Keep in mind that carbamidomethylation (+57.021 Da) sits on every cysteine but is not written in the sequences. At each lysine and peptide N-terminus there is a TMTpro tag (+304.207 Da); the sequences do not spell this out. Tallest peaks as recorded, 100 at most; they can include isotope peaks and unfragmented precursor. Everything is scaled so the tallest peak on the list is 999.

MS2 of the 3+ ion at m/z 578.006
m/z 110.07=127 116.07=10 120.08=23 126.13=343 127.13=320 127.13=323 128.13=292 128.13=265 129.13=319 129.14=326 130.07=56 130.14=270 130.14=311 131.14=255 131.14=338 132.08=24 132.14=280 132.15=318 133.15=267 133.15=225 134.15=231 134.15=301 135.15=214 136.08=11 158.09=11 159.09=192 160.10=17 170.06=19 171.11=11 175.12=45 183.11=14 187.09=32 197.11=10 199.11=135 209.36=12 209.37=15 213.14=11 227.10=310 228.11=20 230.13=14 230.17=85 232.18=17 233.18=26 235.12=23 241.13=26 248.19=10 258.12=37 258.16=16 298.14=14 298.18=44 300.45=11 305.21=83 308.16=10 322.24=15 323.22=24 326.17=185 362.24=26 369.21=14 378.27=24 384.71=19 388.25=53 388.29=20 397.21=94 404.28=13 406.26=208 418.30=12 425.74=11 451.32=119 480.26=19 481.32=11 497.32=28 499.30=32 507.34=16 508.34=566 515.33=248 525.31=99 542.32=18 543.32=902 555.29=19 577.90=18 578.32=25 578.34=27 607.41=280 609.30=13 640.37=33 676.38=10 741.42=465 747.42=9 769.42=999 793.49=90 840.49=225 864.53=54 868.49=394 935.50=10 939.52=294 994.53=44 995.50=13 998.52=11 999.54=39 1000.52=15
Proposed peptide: THPEVAWVGK
ID confidence: confident
Also possible: none in contention
Molecular formula: C68[13C]14H128N16[15N]4O20 | Calculated mass: 1730.9965 Da | Intensity explained: 91% | Backbone bonds with an ion: 9 of 9 | Protein match: Dihydrolipoyl dehydrogenase, mitochondrial (DLD, P09622) | Protein positions: 395-404 | Observed mass: 1730.996 Da | Specificity: one end was not made by the enzyme
What each peak is: 110.07: Imm-H, 126.13: reporter ion, 127.13: reporter ion, 127.13: reporter ion, 128.13: reporter ion, 128.13: reporter ion, 129.13: reporter ion, 129.14: reporter ion, 130.14: reporter ion, 130.14: reporter ion, 131.14: reporter ion, 131.14: reporter ion, 132.14: reporter ion, 132.15: reporter ion, 133.15: reporter ion, 133.15: reporter ion, 134.15: reporter ion, 134.15: reporter ion, 135.15: reporter ion, 159.09: Imm-W, 160.10: Imm-W iso1, 171.11: internal VA, 199.11: internal PE-CO, 227.10: internal PE, 228.11: internal PE iso1, 230.13: internal AW-CO, 235.12: internal HP, 258.12: internal AW, 305.21: intact tag, 308.16: internal PEV-H2O, 326.17: internal PEV, 378.27: a1, 397.21: internal PEVA, 406.26: b1, 425.74: b5-H2O^2, 451.32: y1, 508.34: y2, 515.33: a2, 525.31: b2-H2O, 543.32: b2, 607.41: y3, 640.37: b3, 741.42: a4, 769.42: b4, 793.49: y4, 840.49: a5, 864.53: y5, 868.49: b5, 939.52: b6

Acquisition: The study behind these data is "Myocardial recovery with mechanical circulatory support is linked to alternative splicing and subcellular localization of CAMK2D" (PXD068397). Material from Homo sapiens was analysed. The digestion used trypsin. Spectra from Q Exactive HF-X. Charge deconvolution was applied to those fragments whose charge was readable.